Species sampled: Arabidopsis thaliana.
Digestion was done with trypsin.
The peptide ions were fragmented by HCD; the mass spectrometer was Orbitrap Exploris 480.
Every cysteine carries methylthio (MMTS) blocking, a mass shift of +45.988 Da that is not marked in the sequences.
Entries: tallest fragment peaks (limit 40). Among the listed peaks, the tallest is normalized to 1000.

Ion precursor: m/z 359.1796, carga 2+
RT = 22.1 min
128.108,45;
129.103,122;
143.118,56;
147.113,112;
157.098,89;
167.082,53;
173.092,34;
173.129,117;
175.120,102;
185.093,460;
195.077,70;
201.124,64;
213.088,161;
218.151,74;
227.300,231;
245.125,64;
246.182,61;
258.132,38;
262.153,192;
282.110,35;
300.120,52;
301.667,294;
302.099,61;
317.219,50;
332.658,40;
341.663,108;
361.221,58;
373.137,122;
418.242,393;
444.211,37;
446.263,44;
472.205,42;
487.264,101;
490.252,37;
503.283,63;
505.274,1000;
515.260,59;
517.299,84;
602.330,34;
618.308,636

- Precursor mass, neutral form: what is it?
  That works out to 716.345 Da: (m/z − 1.00728) × 2.

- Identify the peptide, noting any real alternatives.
  - DPSGVSR, high, 99%

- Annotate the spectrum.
  129.103: int. GV-CO | 157.098: int. GV | 175.120: y1 | 185.093: a2 | 195.077: b2-H2O | 213.088: b2 | 245.125: y2-NH3 | 262.153: y2 | 282.110: b3-H2O | 300.120: b3 | 301.667: y6^2+ | 361.221: y3 | 418.242: y4 | 487.264: y5-H2O | 505.274: y5 | 602.330: y6

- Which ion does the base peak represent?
  That peak, m/z 505.274, is y5: the last 5 residues (SGVSR), charge 1+.